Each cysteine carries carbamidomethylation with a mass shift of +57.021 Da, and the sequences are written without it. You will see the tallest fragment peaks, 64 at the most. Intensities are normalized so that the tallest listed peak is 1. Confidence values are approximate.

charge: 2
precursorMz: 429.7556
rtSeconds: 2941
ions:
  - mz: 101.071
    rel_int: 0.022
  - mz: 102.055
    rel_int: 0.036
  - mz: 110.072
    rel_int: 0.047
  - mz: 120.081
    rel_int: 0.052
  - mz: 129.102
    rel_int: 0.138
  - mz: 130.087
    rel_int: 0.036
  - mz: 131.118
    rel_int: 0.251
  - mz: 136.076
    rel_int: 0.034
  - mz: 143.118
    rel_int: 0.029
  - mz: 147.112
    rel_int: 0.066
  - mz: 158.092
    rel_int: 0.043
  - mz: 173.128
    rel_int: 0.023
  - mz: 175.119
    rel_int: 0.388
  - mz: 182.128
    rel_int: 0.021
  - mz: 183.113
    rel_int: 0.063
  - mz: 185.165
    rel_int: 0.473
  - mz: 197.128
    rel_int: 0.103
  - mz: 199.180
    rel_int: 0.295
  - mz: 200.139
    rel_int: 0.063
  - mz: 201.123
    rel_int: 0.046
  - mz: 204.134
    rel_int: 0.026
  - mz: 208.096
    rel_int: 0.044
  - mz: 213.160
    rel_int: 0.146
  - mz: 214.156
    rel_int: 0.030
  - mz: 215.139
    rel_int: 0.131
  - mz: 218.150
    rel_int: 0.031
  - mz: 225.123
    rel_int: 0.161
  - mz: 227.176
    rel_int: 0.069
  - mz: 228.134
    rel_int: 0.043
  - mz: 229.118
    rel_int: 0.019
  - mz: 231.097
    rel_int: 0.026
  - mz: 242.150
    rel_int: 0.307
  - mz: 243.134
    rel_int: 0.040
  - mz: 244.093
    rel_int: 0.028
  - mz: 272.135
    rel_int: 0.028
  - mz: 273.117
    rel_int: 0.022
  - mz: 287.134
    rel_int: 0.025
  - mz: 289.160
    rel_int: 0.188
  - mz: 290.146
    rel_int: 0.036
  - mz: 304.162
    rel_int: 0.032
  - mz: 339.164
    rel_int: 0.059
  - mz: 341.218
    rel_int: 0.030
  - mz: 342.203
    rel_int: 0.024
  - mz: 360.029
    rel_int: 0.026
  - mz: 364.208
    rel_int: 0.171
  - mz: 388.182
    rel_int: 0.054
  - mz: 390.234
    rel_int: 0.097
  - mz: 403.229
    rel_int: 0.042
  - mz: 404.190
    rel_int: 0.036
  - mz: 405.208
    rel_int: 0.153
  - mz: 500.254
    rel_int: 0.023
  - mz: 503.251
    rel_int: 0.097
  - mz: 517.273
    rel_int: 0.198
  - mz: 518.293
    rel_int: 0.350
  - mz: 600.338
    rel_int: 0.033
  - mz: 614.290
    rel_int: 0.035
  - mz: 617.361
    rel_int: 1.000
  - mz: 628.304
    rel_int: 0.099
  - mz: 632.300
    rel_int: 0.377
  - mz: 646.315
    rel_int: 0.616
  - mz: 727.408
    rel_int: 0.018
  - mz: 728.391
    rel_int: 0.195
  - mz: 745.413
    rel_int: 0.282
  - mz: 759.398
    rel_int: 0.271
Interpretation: IQVITER
Estimated confidence: near certain, 99%
Mods: none
Elemental formula: C37H67N11O12
Calculated mass: 857.4971 Da
Precursor mass error: -0.5 ppm
Matched intensity: 54%
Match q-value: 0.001
From protein: Spectrin alpha chain, erythrocytic 1 (Spta1, P08032)
Protein's organism: Mus musculus
Measured neutral mass: 857.497 Da
Ions assigned:
- y5, 617.361
- int VI-CO, 185.165
- y1, 175.119
- y4, 518.293
- b2, 242.150
- y6, 745.413
- y6-NH3, 728.391
- y6-H2O^2, 364.208
- b2-NH3, 225.123
- y3, 405.208
- int VI, 213.160
- int IT, 215.139
- int IT-H2O, 197.128
- int QV-CO, 200.139
- y3-NH3, 388.182
- int QV, 228.134
- y1-NH3, 158.092
- Imm-E, 102.055
- y5-NH3, 600.338
- y2, 304.162
- a2, 214.156
- b3, 341.218
- int TE, 231.097
- y2-NH3, 287.134
- Imm-Q, 101.071
- y6-H2O, 727.408

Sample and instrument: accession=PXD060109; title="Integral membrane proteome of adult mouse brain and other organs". The sample derives from Mus musculus. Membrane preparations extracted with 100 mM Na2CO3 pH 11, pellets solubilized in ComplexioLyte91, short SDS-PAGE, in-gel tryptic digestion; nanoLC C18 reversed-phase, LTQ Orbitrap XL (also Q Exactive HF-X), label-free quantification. The sample: genotype: wild type; material: lung; extract: integral membrane fraction (carbonate-extracted); time: adult. Proteolysis was carried out with trypsin.